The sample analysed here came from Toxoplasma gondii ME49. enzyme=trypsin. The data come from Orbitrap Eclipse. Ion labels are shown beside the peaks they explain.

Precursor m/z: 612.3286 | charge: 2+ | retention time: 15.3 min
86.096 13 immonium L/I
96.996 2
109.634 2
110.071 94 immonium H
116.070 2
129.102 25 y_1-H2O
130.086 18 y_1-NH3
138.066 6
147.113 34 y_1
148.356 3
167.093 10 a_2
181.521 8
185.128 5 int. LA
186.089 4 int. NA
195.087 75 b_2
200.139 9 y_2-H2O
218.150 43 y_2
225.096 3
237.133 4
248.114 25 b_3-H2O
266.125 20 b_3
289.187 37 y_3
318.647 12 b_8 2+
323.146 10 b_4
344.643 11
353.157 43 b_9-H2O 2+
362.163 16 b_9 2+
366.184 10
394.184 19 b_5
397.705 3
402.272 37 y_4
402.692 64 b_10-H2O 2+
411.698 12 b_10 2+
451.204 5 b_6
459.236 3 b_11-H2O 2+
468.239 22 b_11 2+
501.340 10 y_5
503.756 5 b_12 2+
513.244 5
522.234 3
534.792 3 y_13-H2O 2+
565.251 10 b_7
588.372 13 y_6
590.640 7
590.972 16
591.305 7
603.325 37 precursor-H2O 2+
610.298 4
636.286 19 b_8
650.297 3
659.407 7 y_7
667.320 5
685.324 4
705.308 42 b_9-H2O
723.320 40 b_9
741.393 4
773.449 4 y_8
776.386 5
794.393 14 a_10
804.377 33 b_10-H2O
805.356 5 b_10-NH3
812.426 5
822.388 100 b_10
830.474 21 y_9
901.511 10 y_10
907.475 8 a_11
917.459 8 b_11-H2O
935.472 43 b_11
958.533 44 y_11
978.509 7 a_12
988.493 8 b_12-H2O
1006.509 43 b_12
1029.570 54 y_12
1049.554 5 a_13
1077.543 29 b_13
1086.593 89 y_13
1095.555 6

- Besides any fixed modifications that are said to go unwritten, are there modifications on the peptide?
  None to report.

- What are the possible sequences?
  {"HGAGAGNASVLAAK": 0.99}

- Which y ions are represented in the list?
  y1, y2, y3, y4, y5, y6, y7, y8, y9, y10, y11, y12 and y13.